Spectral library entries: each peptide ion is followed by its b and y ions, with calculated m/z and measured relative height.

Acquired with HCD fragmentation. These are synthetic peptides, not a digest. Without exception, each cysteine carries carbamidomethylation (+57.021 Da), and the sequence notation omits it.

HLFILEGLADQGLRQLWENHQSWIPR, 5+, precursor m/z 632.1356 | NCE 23
175.119|17 y1
251.150|35 b2
272.172|26 y2
312.697|80 b5(2+)
377.218|105 b6(2+)
385.256|17 y3
398.219|70 b3
405.729|137 b7(2+)
462.271|84 b8(2+)
497.790|45 b9(2+)
511.303|412 b4
571.335|22 y4
583.969|29 y13(3+)
624.387|303 b5
640.671|76 y15(3+)
676.828|91 y10(2+)
683.357|165 y16(3+)
704.385|23 b13(2+)
721.700|324 y17(3+)
733.370|50 y11(2+)
745.379|999 y18(3+)
753.429|104 b6
783.073|86 y19(3+)
786.426|35 y6
802.081|634 y20(3+)
810.451|312 b7
845.095|287 y21(3+)
846.465|56 b15(2+)
923.535|45 b8
1037.528|22 y8

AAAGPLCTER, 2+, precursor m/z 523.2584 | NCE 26
143.081|363 b2
175.119|405 y1
214.119|217 b3
271.140|149 b4
388.192|454 y6(2+)
405.209|92 y3
416.703|464 y7(2+)
452.221|999 y8(2+)
487.740|238 y9(2+)
565.240|202 y4
678.324|67 y5
775.377|407 y6
832.398|403 y7
903.435|287 y8

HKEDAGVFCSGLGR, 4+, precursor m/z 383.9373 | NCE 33
173.116|25 y3(2+)
175.119|463 y1
232.140|777 y2
255.619|23 b4(2+)
266.161|73 b2
319.648|69 b6(2+)
345.224|453 y3
369.182|435 b7(2+)
395.204|25 b3
402.246|999 y4
489.278|877 y5
510.231|66 b4
581.268|31 b5
638.289|416 b6
649.309|91 y6
737.358|402 b7
796.377|21 y7

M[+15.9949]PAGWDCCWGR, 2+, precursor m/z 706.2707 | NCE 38
175.119|383 y1
232.140|371 y2
245.095|396 b2
316.133|236 b3
373.154|28 b4
418.220|259 y3
578.250|207 y4
632.753|43 y10(2+)
674.260|244 b6
738.281|999 y5
853.308|737 y6
1039.387|323 y7
1096.409|998 y8
1167.446|562 y9
1264.499|223 y10

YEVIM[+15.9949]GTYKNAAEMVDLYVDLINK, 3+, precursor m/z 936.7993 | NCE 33
147.113|90 y1
244.166|46 y4(2+)
261.156|297 y2
293.113|999 b2
374.240|189 y3
392.182|508 b3
487.324|251 y4
505.266|133 b4
602.351|240 y5
643.808|73 b11(2+)
701.419|199 y6
743.848|106 b13(2+)
809.368|107 b14(2+)
864.483|376 y7
977.567|200 y8
1092.594|446 y9
1191.662|174 y10
1286.609|77 b11
1322.702|165 y11
1486.688|89 b13

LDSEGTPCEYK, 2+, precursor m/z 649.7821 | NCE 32
147.113|56 y1
229.118|451 b2
310.176|122 y2
316.150|119 b3
348.655|36 y5(2+)
439.219|62 y3
445.193|24 b4
492.211|4 y8(2+)
502.214|4 b5
599.249|67 y4
603.262|15 b6
696.302|999 y5
797.350|121 y6
854.371|605 y7
983.414|124 y8
989.388|3 b9
1070.446|400 y9
1185.473|186 y10

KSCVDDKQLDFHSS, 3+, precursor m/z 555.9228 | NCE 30
106.050|164 y1
193.082|518 y2
216.134|123 b2
330.141|333 y3
376.165|65 b3
417.193|158 y7(2+)
417.195|158 b7(2+)
475.233|211 b4
477.209|594 y4
481.224|433 b8(2+)
537.766|235 b9(2+)
538.754|749 y9(2+)
590.260|744 b5
592.236|596 y5
595.280|527 b10(2+)
596.267|147 y10(2+)
645.802|63 y11(2+)
668.814|412 b11(2+)
725.817|285 y12(2+)
737.343|485 b12(2+)
769.333|704 y13(2+)
833.379|999 y7
833.382|999 b7
1191.528|77 y10

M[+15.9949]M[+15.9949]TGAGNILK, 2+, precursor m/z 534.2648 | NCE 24
147.113|280 y1
260.197|255 y2
295.078|734 b2
373.281|59 y3
387.229|9 y8(2+)
396.126|147 b3
453.147|36 b4
460.747|55 y9(2+)
487.324|32 y4
524.184|60 b5
544.345|274 y5
581.206|13 b6
615.382|125 y6
672.404|606 y7
695.249|84 b7
773.452|999 y8
808.333|183 b8
920.487|92 y9
921.417|77 b9

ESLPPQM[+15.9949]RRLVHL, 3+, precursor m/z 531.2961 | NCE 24
132.102|66 y1
217.082|82 b2
269.161|13 y2
330.166|20 b3
583.335|144 y9(2+)
631.861|999 y10(2+)
662.364|8 b11(2+)
688.403|183 y11(2+)
730.893|64 b12(2+)
731.919|90 y12(2+)

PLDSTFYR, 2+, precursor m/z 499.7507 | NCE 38
175.119|574 y1
211.144|247 b2
326.171|195 b3
338.182|100 y2
485.251|92 y3
586.298|103 y4
673.330|704 y5
788.357|999 y6
901.441|679 y7